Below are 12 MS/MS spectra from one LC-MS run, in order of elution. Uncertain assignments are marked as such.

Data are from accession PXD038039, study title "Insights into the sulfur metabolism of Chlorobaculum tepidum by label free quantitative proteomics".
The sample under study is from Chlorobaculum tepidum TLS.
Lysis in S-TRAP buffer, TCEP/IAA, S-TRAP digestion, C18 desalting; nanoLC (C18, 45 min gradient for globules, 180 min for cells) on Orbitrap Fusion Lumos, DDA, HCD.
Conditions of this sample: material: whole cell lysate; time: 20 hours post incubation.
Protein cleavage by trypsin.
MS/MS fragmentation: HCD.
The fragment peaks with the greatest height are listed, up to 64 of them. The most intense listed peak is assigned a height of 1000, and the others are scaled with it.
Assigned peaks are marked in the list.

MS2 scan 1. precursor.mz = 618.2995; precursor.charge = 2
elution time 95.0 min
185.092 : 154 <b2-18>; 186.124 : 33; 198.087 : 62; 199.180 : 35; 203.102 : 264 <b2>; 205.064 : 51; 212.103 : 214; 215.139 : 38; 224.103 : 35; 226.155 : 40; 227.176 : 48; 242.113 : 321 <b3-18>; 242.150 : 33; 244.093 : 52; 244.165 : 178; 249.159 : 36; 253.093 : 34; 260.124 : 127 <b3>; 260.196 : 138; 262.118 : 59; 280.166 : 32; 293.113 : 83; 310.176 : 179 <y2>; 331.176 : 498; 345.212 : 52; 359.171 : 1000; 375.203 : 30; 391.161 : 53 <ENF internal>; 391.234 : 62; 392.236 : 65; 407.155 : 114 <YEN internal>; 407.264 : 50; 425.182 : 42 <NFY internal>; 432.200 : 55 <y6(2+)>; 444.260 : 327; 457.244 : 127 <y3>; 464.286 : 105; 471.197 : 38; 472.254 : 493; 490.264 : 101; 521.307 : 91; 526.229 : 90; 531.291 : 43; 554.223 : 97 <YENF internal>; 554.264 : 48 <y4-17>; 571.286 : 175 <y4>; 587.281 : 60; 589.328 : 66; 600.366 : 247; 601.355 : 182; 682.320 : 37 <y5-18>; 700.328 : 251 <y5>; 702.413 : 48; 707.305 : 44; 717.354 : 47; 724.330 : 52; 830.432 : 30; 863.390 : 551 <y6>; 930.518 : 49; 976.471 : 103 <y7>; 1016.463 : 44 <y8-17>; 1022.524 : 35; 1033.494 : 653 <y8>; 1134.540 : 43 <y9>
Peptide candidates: {"TTGLYENFYK": "99%"}

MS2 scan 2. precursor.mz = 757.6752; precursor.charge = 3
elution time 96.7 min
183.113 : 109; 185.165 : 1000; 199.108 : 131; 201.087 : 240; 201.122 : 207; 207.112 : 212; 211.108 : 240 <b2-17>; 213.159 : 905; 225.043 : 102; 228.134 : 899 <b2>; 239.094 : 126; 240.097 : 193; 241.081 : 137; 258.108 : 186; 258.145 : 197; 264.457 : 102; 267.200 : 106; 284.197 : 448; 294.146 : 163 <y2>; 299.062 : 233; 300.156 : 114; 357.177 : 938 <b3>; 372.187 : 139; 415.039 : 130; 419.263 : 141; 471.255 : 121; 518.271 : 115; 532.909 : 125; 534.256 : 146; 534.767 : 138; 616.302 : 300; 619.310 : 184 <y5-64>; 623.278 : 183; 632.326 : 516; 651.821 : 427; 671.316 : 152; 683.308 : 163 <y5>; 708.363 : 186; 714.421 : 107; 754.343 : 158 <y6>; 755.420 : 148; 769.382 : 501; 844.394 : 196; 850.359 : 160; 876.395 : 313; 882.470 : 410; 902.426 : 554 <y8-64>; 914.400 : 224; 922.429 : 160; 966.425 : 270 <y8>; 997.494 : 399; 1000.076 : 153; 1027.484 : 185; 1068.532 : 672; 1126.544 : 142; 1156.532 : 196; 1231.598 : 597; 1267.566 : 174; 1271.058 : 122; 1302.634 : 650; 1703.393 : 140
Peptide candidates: {"VQEVPTM[Oxidation]GFYHPDAPEYM[Oxidation]K": "90%"}

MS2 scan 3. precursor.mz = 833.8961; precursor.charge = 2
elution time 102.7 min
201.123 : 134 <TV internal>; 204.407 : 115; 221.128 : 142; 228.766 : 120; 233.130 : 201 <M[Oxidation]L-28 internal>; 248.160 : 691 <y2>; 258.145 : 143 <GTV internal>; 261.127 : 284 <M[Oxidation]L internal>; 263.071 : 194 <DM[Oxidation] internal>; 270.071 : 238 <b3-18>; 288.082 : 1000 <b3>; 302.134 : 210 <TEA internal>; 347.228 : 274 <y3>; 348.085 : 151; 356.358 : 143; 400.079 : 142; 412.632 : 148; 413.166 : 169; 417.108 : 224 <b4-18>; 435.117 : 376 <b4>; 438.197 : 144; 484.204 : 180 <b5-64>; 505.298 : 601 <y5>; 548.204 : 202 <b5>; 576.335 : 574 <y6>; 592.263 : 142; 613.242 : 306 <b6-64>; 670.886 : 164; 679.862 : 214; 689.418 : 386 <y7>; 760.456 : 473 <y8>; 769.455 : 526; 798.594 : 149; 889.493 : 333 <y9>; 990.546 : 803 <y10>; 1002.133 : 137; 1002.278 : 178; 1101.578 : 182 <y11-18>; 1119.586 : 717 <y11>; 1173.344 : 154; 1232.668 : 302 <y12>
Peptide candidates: {"DGDM[Oxidation]LETEALAGTVTK": "99%"}

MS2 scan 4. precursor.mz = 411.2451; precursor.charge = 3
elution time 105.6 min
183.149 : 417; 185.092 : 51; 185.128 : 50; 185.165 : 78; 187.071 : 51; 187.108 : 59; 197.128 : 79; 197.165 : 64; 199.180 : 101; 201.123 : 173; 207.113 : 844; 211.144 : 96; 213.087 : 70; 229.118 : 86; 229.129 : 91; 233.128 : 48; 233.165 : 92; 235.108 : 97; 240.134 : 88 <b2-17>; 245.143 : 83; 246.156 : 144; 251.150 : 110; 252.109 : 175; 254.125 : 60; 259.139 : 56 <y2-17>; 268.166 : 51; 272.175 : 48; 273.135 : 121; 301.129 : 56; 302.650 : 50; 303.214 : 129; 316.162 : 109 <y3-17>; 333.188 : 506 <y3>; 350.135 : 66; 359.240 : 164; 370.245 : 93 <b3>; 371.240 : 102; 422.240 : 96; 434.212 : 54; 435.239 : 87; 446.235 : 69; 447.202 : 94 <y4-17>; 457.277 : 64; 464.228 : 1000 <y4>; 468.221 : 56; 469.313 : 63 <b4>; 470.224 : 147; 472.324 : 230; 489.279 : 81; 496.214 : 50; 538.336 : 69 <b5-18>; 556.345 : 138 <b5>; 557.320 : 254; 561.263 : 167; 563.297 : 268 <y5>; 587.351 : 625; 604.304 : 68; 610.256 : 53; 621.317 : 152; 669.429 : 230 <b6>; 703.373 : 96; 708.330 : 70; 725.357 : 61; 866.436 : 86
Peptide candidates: {"KQIVSLVMGTR": "99%"}

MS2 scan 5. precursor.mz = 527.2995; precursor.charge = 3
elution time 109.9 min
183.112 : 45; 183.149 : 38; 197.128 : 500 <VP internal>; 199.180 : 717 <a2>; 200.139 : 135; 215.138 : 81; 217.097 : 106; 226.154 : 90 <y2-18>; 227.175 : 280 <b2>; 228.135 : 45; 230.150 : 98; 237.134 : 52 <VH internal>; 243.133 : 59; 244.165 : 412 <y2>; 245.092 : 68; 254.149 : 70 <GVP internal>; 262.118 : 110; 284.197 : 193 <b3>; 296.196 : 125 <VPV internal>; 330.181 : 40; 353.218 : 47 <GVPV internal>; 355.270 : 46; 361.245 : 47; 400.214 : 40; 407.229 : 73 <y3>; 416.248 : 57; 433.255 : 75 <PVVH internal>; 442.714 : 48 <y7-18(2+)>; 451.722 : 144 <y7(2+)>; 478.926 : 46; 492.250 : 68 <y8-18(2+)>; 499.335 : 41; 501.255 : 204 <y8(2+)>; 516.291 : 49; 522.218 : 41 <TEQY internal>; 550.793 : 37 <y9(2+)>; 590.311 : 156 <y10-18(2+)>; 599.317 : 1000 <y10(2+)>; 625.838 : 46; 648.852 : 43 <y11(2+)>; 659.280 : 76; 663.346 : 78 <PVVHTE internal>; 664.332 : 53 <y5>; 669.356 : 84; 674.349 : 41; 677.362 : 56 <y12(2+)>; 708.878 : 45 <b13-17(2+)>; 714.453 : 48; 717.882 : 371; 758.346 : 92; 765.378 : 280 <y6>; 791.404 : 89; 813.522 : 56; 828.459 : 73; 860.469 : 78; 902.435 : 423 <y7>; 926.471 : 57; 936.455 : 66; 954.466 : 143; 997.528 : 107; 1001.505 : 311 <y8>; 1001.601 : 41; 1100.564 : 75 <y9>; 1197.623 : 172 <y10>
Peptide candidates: {"LLGVPVVHTEQYPK": "99%"}

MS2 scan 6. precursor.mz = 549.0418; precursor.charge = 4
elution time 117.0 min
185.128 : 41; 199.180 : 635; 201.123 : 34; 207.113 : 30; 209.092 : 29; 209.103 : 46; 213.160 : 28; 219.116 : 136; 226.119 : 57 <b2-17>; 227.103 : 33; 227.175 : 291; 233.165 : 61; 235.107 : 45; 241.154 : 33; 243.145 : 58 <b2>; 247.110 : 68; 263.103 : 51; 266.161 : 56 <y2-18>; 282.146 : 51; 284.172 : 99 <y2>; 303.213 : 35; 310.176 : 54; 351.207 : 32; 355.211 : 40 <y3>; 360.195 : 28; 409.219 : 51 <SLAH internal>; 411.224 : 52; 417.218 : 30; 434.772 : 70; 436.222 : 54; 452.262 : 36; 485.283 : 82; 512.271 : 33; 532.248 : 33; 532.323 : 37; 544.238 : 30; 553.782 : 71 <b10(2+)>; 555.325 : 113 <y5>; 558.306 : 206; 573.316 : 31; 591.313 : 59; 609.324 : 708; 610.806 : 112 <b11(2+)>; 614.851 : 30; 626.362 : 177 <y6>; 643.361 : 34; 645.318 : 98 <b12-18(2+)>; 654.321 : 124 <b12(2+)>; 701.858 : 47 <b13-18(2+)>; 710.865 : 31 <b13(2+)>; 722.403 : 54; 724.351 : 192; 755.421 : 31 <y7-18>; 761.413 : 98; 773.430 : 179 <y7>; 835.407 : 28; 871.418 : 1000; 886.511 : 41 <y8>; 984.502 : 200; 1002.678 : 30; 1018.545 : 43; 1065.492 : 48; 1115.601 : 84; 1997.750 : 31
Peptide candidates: {"KNPESVVHTNNSLFASLAHK": "90%"}
Further peaks fit a co-eluting peptide: LLFDPTTYK [z=2] - 227.18 b2 | 310.18 y2 | 411.22 y3 | 512.27 y4 | 609.32 y5 | 724.35 y6 | 871.42 y7 | 984.50 y8

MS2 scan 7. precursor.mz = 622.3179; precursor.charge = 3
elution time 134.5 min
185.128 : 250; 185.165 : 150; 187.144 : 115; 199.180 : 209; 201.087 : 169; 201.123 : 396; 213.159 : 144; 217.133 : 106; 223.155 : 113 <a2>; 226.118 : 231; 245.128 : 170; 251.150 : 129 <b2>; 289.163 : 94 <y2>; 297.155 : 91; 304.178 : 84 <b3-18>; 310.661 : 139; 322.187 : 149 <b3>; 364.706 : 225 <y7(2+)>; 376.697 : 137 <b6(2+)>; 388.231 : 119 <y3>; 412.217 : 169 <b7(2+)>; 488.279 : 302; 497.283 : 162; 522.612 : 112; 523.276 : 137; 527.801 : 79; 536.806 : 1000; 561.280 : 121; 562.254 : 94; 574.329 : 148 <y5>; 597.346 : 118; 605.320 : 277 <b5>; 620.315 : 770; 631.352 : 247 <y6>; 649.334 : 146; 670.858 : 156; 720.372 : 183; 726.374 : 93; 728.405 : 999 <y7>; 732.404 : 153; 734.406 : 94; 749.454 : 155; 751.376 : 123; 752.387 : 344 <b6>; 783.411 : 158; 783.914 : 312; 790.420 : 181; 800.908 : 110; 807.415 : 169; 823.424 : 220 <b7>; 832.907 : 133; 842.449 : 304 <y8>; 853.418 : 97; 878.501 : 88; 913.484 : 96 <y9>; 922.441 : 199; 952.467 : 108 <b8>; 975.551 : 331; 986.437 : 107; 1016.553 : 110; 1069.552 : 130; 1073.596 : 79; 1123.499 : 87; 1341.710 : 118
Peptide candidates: {"HIAPWFAEANPGSVVNR": "99%"}

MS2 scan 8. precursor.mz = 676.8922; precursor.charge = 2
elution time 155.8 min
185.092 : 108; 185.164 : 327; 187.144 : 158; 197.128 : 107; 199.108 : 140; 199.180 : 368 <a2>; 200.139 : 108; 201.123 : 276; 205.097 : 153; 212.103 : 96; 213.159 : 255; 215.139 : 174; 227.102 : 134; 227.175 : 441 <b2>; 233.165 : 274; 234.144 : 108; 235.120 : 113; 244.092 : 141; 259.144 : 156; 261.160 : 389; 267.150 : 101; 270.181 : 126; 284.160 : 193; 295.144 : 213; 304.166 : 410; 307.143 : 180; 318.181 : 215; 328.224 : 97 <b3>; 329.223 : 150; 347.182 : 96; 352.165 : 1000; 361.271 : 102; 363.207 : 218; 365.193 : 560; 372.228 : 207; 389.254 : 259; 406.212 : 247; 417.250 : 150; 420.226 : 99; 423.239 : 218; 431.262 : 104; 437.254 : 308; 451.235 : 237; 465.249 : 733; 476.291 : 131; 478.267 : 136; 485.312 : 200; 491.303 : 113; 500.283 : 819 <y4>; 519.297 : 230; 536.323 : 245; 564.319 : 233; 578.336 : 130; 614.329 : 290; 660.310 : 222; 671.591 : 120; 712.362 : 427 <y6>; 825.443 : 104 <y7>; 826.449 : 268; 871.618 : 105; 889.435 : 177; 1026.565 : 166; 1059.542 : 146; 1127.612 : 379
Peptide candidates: {"ILTSLLPDPLDR": "90%"}

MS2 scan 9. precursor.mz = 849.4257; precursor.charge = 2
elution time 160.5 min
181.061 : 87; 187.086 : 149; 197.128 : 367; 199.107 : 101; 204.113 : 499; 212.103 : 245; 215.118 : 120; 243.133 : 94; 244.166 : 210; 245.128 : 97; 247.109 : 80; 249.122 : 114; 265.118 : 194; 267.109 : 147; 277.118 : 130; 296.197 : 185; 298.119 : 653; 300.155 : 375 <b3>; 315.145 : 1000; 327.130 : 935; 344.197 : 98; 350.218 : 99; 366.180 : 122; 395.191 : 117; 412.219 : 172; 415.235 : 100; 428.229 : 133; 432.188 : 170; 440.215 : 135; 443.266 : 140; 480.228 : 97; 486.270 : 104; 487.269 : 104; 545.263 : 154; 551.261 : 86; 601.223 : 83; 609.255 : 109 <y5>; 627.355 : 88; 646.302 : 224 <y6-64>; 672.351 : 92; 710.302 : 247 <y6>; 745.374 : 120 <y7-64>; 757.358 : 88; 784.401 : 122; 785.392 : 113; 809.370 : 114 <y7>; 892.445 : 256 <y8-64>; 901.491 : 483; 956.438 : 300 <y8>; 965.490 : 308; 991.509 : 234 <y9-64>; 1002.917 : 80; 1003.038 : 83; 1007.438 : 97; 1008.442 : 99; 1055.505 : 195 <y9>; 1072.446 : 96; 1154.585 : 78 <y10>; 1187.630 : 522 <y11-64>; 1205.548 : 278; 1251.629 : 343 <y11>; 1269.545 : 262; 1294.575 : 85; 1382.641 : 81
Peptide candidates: {"GLEFPVVFVTGM[Oxidation]EEK": "90%"}

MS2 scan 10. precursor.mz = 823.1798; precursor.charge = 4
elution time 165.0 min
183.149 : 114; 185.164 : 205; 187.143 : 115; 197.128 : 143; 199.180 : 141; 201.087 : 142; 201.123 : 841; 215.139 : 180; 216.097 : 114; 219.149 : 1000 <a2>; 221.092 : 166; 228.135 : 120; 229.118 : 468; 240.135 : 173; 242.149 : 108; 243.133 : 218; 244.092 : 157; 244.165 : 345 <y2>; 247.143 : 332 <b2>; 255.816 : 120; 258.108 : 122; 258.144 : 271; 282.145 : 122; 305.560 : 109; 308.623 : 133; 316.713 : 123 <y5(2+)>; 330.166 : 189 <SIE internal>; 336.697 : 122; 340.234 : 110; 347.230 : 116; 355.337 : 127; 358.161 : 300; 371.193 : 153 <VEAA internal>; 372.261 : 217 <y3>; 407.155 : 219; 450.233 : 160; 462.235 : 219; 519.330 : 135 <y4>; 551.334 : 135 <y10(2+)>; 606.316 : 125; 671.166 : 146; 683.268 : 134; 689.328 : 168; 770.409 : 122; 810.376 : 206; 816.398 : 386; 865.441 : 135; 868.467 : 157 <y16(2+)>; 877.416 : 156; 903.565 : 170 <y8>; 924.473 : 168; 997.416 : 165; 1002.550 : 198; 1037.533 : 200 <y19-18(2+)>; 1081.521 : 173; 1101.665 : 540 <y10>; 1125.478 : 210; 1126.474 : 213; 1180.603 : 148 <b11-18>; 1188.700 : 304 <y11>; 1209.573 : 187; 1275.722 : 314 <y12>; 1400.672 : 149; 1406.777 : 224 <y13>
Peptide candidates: {"FVEAALSHIETEQVSIEMSSPTTAVLFKPK": "90%"}

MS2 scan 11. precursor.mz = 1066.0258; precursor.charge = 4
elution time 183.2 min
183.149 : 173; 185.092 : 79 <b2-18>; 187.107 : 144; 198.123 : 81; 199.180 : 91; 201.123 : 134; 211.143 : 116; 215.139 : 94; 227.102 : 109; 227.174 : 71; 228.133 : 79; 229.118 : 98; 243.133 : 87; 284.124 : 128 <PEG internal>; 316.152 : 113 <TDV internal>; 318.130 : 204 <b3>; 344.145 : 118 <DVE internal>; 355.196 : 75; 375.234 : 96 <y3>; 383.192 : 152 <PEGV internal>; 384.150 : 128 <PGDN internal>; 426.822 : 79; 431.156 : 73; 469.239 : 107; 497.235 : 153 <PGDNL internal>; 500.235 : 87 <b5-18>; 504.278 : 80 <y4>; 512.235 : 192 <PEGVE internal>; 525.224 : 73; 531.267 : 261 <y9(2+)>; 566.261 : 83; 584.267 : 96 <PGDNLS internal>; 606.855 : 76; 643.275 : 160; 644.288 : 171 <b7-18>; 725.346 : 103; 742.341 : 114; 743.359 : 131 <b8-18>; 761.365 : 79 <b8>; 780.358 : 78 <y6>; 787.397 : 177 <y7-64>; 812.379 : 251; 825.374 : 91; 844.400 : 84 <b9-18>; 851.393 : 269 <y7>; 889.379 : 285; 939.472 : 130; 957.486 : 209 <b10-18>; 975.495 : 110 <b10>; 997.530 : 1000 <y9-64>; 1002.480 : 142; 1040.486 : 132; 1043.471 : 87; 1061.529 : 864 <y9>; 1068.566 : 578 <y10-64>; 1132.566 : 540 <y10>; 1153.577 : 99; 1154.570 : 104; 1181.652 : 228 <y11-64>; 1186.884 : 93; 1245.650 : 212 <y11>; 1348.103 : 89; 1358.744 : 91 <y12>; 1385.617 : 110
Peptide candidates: {"TTDVTGSVTLPEGVEM[Oxidation]VMPGDNLSIDVELIAPIAM[Oxidation]EESLR": "45%", "TTDVTGSVTLPEGVEMVM[Oxidation]PGDNLSIDVELIAPIAM[Oxidation]EESLR": "45%"}

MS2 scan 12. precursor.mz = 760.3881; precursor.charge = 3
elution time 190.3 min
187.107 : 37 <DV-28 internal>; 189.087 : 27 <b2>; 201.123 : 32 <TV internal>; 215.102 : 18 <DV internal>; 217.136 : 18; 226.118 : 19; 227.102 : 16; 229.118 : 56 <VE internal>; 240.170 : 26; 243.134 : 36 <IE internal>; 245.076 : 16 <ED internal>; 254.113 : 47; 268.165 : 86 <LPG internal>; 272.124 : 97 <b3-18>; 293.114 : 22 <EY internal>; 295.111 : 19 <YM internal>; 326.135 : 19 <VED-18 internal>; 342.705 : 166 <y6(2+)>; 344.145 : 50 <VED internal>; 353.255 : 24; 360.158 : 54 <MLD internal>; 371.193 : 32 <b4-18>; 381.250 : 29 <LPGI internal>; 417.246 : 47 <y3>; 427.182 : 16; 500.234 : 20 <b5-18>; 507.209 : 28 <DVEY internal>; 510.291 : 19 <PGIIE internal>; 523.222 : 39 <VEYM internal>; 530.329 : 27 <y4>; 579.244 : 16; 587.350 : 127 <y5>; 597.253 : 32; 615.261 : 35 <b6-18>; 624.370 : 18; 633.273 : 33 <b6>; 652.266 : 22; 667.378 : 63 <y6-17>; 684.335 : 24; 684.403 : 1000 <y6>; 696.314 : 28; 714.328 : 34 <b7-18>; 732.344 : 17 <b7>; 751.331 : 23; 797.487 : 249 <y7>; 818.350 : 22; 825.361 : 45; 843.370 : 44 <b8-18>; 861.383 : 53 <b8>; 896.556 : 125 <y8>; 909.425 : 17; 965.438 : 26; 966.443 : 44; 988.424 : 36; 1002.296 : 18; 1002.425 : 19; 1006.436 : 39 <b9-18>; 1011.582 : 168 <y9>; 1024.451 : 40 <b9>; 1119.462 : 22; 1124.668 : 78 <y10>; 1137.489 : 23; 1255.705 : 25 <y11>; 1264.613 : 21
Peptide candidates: {"STTVEDVEYMLDVLPGIIER": "99%"}